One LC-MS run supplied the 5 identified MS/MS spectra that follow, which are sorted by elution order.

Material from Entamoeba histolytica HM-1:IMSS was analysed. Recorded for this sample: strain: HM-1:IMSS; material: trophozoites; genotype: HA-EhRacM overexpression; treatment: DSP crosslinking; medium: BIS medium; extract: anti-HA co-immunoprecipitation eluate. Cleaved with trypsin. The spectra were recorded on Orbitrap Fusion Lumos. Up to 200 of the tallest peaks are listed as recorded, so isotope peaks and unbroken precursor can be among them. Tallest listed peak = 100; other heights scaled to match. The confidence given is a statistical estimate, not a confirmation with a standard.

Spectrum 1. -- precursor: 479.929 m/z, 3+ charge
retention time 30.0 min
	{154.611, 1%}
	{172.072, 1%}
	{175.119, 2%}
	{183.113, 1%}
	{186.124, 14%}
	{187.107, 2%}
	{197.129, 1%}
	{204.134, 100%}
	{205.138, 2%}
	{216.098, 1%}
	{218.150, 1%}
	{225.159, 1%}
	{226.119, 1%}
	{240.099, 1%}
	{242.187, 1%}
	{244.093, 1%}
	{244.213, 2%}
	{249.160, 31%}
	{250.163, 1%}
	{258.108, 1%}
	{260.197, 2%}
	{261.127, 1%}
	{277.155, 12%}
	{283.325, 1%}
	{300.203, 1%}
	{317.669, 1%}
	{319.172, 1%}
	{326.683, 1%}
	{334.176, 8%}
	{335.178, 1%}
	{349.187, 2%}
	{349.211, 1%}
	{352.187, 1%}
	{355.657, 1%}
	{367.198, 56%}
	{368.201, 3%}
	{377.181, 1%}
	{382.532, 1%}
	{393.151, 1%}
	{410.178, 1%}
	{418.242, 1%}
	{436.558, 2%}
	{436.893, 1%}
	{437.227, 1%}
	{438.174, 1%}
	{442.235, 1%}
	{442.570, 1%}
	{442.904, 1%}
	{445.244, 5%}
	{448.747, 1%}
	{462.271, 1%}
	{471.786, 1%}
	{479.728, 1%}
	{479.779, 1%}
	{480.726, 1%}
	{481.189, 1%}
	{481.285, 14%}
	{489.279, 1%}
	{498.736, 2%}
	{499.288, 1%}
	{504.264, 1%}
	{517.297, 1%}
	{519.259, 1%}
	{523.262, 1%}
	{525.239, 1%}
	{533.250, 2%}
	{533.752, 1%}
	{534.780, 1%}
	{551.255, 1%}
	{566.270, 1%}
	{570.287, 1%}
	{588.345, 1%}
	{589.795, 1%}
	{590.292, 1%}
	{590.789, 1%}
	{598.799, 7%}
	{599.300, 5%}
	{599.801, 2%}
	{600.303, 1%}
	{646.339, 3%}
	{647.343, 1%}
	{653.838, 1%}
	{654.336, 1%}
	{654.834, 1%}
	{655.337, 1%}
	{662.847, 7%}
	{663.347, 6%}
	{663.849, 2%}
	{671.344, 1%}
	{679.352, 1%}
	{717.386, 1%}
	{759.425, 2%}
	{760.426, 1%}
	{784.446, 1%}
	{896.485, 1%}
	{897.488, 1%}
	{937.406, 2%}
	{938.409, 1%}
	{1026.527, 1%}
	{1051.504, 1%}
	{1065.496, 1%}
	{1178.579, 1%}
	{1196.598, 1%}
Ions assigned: 260.197 is y2, 517.297 is y4, 646.339 is y5, 759.425 is y6, 896.485 is y7, 448.747 is y7(2+), 570.287 is y9(2+), 1196.598 is y10, 598.799 is y10(2+), 662.847 is y11(2+), 442.235 is y11(3+), 242.187 is b2, 679.352 is b6, 1178.579 is b10, 589.795 is b10(2+), 499.288 is y4-H2O, 504.264 is y8-H2O(2+), 590.292 is y10-NH3(2+), 653.838 is y11-H2O(2+), 654.336 is y11-NH3(2+), 225.159 is b2-NH3, 442.570 is y11(3+) iso1, 442.904 is y11(3+) iso2, 590.789 is y10-NH3(2+) iso1, 599.300 is y10(2+) iso1, 599.801 is y10(2+) iso2, 600.303 is y10(2+) iso3, 647.343 is y5 iso1, 654.834 is y11-NH3(2+) iso1, 655.337 is y11-NH3(2+) iso2, 663.347 is y11(2+) iso1, 663.849 is y11(2+) iso2, 760.426 is y6 iso1, 897.488 is y7 iso1
Proposed peptides:
- IKGNEHLEEQIK [0.90]
Monoisotopic mass: 1436.7623 Da

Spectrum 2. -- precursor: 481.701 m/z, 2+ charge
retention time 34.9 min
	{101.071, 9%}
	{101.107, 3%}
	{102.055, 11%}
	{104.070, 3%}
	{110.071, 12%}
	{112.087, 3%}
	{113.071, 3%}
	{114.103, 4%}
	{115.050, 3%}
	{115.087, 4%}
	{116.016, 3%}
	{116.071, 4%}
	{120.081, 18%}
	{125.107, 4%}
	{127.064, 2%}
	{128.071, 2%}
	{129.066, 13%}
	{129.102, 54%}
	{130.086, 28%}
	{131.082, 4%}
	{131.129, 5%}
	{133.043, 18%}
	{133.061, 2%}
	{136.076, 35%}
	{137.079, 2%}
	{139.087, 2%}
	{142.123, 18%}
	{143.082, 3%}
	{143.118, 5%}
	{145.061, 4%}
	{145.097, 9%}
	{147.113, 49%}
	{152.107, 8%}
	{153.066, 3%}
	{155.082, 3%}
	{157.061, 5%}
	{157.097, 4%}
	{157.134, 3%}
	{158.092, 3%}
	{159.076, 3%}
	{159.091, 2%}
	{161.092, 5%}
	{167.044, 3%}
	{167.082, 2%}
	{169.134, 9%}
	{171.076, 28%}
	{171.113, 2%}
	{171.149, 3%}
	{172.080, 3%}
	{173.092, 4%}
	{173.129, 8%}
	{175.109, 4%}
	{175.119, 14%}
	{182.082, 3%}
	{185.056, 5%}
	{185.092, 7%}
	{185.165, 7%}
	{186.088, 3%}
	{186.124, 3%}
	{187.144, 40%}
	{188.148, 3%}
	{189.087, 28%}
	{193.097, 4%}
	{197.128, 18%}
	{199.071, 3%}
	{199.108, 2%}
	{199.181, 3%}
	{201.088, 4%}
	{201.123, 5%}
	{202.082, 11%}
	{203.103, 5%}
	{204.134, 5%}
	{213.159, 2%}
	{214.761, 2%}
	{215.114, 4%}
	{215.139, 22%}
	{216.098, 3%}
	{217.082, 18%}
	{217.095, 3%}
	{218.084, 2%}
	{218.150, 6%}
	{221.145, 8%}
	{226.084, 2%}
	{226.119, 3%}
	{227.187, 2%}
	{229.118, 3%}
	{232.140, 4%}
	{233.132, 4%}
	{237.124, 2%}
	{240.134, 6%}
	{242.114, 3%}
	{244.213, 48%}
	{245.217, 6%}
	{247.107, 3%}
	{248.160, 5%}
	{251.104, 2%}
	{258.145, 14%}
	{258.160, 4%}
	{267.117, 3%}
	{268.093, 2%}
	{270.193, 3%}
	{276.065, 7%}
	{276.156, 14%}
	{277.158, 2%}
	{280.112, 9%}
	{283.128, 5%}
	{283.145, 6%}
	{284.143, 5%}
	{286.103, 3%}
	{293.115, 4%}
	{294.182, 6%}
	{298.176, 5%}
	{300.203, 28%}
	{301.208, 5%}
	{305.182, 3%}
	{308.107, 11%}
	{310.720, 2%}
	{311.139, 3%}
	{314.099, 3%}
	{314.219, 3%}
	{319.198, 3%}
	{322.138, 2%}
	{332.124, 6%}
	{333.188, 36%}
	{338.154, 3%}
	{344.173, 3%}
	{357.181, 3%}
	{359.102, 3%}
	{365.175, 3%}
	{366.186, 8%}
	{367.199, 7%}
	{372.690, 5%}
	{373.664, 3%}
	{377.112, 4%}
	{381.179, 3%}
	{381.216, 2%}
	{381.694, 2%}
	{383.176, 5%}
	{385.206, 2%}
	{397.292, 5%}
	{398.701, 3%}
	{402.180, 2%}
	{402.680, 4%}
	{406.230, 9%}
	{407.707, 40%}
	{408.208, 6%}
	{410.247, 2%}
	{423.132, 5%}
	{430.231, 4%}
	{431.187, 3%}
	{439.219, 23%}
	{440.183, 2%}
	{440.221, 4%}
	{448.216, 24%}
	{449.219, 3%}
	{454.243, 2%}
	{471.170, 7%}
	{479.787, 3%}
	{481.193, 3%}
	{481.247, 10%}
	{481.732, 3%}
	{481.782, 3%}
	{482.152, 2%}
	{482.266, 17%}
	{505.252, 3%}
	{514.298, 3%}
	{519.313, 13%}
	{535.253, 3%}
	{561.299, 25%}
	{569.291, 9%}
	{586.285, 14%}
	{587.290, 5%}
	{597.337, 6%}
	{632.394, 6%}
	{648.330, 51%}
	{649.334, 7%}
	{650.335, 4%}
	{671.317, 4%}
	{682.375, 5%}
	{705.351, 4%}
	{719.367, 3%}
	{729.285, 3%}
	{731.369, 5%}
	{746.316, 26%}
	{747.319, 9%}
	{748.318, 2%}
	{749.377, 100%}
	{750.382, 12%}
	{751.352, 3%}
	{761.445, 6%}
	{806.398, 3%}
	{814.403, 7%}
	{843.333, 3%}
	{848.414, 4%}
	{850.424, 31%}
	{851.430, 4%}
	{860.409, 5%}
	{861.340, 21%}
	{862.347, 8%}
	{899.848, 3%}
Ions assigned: 147.113 is y1, 276.156 is y2, 439.219 is y3, 586.285 is y4, 746.316 is y5, 373.664 is y5(2+), 861.340 is y6, 217.082 is b2, 377.112 is b3, 129.102 is y1-H2O, 130.086 is y1-NH3, 258.145 is y2-H2O, 729.285 is y5-NH3, 843.333 is y6-H2O, 199.071 is b2-H2O, 359.102 is b3-H2O, 189.087 is a2, 423.132 is internal DC(+57.02)F, 440.183 is internal FYE, 471.170 is internal C(+57.02)FY, 101.107 is immonium K, 102.055 is immonium E, 120.081 is immonium F, 133.043 is immonium C(cam), 136.076 is immonium Y, 137.079 is immonium Y iso1, 218.084 is b2 iso1, 277.158 is y2 iso1, 440.221 is y3 iso1, 587.290 is y4 iso1, 747.319 is y5 iso1, 748.318 is y5 iso2, 862.347 is y6 iso1
Proposed peptides:
- TDC(+57.02)FYEK [0.99]
Monoisotopic mass: 961.3851 Da
Probable second peptide in the scan: LTTSLDTGR [z=2] - 175.119 is y1, 215.139 is b2, 232.140 is y2, 333.188 is y3, 448.216 is y4, 561.299 is y5, 648.330 is y6, 749.377 is y7, 850.424 is y8

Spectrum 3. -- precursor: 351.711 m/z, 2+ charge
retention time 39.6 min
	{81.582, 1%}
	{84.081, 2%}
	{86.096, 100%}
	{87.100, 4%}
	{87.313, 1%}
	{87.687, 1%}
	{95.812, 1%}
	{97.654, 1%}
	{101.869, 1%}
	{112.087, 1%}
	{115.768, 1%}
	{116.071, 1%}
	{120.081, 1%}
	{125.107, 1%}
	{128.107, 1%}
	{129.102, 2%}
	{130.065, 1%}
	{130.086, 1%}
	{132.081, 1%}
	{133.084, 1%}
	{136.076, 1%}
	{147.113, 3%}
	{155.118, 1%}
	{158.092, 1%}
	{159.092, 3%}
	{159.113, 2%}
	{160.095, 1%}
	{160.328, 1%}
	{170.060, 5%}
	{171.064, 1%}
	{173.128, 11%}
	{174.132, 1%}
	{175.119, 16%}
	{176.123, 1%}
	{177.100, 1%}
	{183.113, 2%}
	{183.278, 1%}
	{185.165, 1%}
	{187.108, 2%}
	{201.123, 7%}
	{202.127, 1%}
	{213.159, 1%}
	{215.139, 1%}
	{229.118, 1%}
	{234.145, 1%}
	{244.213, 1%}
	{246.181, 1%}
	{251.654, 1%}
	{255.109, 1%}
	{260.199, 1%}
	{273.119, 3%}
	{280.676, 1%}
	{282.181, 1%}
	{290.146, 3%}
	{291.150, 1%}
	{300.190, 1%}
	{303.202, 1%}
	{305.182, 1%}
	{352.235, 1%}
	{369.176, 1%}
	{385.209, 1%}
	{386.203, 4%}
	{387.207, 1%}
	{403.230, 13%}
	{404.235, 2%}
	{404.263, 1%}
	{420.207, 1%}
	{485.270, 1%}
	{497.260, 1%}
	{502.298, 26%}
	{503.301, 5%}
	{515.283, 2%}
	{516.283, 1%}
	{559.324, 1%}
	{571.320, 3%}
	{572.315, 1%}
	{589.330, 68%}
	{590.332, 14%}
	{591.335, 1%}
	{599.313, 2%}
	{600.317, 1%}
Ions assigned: 147.113 is y1, 260.199 is y2, 502.298 is y6, 251.654 is y6(2+), 589.330 is y7, 201.123 is b2, 129.102 is y1-H2O, 130.086 is y1-NH3, 485.270 is y6-NH3, 571.320 is y7-H2O, 183.113 is b2-H2O, 173.128 is a2, 84.081 is immonium K-NH3, 86.096 is immonium L/I, 87.100 is immonium L/I iso1, 174.132 is a2 iso1, 202.127 is b2 iso1, 503.301 is y6 iso1, 590.332 is y7 iso1, 591.335 is y7 iso2
Proposed peptides:
- ISGGGAIK [0.90]
Monoisotopic mass: 701.4072 Da

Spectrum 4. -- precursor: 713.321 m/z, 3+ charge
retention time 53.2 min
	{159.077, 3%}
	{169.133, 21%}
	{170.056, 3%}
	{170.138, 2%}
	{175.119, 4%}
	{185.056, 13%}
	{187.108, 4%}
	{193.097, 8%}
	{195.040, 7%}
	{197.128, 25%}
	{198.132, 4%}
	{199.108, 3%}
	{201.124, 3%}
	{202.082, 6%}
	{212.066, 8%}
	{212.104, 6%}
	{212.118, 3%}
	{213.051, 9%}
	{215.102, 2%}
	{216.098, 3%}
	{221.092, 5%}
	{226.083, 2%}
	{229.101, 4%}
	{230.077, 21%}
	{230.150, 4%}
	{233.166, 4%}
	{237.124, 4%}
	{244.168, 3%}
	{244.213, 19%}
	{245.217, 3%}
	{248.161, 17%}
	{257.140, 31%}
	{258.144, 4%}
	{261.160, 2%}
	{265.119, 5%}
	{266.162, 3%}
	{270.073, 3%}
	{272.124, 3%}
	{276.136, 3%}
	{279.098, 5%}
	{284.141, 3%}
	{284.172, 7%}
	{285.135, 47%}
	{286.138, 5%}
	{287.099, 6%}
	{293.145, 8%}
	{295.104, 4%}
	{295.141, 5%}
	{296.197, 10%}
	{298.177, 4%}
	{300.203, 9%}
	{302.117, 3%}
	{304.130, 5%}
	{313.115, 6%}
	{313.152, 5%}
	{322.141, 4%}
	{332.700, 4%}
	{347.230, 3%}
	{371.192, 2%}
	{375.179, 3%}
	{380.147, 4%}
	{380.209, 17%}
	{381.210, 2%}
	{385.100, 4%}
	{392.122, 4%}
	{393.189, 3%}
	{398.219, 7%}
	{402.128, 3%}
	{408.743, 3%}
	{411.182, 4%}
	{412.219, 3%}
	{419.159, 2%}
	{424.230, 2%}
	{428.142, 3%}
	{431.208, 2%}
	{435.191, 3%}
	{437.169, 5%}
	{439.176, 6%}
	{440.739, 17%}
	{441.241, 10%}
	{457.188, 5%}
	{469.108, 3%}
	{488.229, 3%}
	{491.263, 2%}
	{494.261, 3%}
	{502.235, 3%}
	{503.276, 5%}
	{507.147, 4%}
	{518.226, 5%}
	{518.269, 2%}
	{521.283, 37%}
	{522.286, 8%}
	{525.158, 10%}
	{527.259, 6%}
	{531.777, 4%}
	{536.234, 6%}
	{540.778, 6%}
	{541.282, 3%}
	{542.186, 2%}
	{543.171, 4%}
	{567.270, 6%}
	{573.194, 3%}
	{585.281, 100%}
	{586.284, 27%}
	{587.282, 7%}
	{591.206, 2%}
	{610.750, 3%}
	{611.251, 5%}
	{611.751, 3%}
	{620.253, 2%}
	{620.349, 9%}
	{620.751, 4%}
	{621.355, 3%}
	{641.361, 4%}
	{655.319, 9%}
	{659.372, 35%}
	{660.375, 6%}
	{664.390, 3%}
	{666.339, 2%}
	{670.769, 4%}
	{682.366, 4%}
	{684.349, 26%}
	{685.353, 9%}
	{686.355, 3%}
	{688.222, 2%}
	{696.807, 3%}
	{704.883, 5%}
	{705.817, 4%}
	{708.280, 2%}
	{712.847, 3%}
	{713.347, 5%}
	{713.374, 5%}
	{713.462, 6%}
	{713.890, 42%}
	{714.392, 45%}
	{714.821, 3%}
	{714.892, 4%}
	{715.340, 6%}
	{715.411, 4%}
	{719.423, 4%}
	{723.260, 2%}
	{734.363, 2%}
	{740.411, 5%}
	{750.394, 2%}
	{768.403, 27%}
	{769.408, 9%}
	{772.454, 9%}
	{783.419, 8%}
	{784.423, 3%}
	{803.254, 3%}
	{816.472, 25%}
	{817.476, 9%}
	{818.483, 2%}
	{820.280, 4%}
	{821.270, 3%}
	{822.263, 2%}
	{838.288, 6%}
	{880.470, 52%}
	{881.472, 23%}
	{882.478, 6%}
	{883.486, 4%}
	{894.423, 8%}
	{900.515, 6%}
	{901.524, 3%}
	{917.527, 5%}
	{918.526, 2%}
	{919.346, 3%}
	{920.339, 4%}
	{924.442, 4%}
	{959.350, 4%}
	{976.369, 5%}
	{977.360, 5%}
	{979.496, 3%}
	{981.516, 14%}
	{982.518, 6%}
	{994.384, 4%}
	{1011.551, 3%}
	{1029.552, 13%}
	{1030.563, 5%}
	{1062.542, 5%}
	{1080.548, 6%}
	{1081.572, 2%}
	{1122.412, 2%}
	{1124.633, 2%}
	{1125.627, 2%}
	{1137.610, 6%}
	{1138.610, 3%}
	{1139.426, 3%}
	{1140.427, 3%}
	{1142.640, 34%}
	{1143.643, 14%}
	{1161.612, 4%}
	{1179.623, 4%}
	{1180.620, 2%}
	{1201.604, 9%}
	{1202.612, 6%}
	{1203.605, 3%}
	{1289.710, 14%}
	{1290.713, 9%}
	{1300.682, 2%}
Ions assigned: 284.172 is y2, 431.208 is y3, 488.229 is y4, 585.281 is y5, 293.145 is y5(2+), 684.349 is y6, 783.419 is y7, 880.470 is y8, 440.739 is y8(2+), 981.516 is y9, 491.263 is y9(2+), 1201.604 is y11, 1300.682 is y12, 230.077 is b2, 287.099 is b3, 402.128 is b4, 723.260 is b7, 838.288 is b8, 994.384 is b10, 266.162 is y2-H2O, 424.230 is y4-CH4SO, 521.283 is y5-CH4SO, 620.349 is y6-CH4SO, 719.423 is y7-CH4SO, 816.472 is y8-CH4SO, 408.743 is y8-CH4SO(2+), 917.527 is y9-CH4SO, 1137.610 is y11-CH4SO, 212.066 is b2-H2O, 213.051 is b2-NH3, 270.073 is b3-NH3, 385.100 is b4-NH3, 542.186 is b6-H2O, 543.171 is b6-NH3, 820.280 is b8-H2O, 919.346 is b9-H2O, 976.369 is b10-H2O, 1139.426 is b11-H2O, 202.082 is a2, 272.124 is internal DVG, 296.197 is internal PVV, 298.177 is internal TPV, 302.117 is internal PGM(+15.99), 304.130 is internal GTY-H2O, 322.141 is internal GTY, 380.147 is internal TYD, 437.169 is internal DGTY, 439.176 is internal PGM(+15.99)H, 441.241 is y8(2+) iso1, 522.286 is y5-CH4SO iso1, 586.284 is y5 iso1, 587.282 is y5 iso2, 621.355 is y6-CH4SO iso1, 685.353 is y6 iso1, 686.355 is y6 iso2, 784.423 is y7 iso1, 817.476 is y8-CH4SO iso1, 818.483 is y8-CH4SO iso2, 881.472 is y8 iso1, 882.478 is y8 iso2, 883.486 is y8 iso3, 918.526 is y9-CH4SO iso1, 982.518 is y9 iso1, 1138.610 is y11-CH4SO iso1, 1140.427 is b11-H2O iso1, 1202.612 is y11 iso1, 1203.605 is y11 iso2
Proposed peptides:
- DNGDGTYDVGYTPVVPGM(+15.99)HK [0.99]
Monoisotopic mass: 2136.9422 Da

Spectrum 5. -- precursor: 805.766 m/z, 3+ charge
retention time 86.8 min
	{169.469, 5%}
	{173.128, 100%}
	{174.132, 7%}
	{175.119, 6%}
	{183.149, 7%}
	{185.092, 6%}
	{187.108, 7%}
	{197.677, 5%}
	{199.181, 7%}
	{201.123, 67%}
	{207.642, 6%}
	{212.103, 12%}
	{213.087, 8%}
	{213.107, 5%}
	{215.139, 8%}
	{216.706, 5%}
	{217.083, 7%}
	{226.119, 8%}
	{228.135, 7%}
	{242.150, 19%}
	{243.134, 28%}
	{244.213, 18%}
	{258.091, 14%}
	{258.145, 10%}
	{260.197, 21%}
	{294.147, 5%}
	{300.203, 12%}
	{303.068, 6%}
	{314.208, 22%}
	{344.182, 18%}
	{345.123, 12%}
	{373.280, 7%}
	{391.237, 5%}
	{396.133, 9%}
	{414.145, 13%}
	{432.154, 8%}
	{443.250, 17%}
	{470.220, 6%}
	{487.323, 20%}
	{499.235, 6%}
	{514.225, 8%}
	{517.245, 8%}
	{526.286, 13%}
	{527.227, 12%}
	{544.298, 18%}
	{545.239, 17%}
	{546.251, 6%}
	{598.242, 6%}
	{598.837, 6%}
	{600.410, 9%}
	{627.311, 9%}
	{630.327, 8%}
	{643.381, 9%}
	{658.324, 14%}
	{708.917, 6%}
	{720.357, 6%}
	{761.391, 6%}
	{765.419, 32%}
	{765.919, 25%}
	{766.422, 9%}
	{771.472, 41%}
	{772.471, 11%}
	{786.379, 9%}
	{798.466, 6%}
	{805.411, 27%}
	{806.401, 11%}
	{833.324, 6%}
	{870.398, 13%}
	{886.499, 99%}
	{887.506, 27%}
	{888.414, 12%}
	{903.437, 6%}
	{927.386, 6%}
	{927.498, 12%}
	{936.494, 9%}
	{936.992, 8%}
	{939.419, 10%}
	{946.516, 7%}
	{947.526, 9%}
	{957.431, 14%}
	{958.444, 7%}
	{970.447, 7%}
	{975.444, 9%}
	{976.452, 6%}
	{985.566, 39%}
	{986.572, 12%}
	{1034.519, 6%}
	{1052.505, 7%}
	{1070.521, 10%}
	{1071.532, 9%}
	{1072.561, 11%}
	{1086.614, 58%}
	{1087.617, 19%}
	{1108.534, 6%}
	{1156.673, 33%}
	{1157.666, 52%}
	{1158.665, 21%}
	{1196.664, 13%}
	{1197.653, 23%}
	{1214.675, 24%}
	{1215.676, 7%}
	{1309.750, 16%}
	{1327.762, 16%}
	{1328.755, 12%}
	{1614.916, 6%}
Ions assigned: 260.197 is y2, 373.280 is y3, 487.323 is y4, 600.410 is y5, 771.472 is y7, 886.499 is y8, 985.566 is y9, 1086.614 is y10, 1214.675 is y11, 1327.762 is y12, 1614.916 is y15, 936.494 is y17(2+), 201.123 is b2, 314.208 is b3, 443.250 is b4, 544.298 is b5, 888.414 is b8, 975.444 is b9, 1196.664 is y11-H2O, 1197.653 is y11-NH3, 598.837 is y11-H2O(2+), 1309.750 is y12-H2O, 927.498 is y17-H2O(2+), 526.286 is b5-H2O, 870.398 is b8-H2O, 957.431 is b9-H2O, 1070.521 is b10-H2O, 173.128 is a2, 215.139 is internal LE-CO, 228.135 is internal NL, 242.150 is internal IQ, 243.134 is internal LE, 258.091 is internal PC(+57.02), 344.182 is internal LET, 345.123 is internal PC(+57.02)S, 432.154 is internal PC(+57.02)SS, 545.239 is internal PC(+57.02)SSI, 658.324 is internal PC(+57.02)SSII, 174.132 is a2 iso1, 772.471 is y7 iso1, 887.506 is y8 iso1, 936.992 is y17(2+) iso1, 976.452 is b9 iso1, 986.572 is y9 iso1, 1071.532 is b10-H2O iso1, 1087.617 is y10 iso1, 1215.676 is y11 iso1, 1328.755 is y12 iso1
Proposed peptides:
- SILETPC(+57.02)SSIIQTVDGNLNILK [0.99]
Monoisotopic mass: 2414.2727 Da